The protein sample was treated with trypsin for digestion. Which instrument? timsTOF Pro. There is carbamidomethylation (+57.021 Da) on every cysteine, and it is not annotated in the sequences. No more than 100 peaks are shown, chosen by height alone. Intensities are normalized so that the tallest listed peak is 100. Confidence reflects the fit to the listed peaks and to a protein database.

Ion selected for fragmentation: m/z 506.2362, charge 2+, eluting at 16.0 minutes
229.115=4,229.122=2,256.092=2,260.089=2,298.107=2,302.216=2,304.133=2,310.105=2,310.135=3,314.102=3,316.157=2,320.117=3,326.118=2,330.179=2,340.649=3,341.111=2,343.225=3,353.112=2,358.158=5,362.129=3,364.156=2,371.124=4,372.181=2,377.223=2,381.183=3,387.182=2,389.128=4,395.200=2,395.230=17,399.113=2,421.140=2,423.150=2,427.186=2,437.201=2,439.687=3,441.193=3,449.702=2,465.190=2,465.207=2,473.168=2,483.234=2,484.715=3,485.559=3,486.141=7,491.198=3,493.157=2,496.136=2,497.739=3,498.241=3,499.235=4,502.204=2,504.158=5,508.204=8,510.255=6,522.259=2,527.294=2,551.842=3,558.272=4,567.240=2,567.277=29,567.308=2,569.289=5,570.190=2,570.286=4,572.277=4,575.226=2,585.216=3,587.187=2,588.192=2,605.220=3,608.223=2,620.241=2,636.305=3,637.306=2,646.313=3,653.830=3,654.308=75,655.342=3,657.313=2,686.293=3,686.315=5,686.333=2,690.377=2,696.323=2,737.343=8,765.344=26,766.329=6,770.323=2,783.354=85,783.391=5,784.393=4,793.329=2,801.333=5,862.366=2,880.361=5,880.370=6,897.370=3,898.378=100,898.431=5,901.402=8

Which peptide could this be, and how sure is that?
LDESGDFTK
Reliability: 99%
Other candidates: none

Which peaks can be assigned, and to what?
898.378 y8+, 783.354 y7+, 654.308 y6+, 567.277 y5+, 765.344 y7-H2O+, 395.230 y3+, 510.255 y4+, 880.370 y8-H2O+, 766.329 y7-NH3+, 358.158 b3+, 389.128 internal DESG, 636.305 y6-H2O+, 260.089 internal SGD, 427.186 b4-H2O+, 377.223 y3-H2O+, 637.306 y6-H2O+ M+1, 229.122 b2+

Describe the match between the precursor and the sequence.
Theory gives m/z 506.2351; the error is then +2.2 ppm.

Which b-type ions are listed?
b2 and b3.

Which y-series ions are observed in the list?
y3, y4, y5, y6, y7 and y8.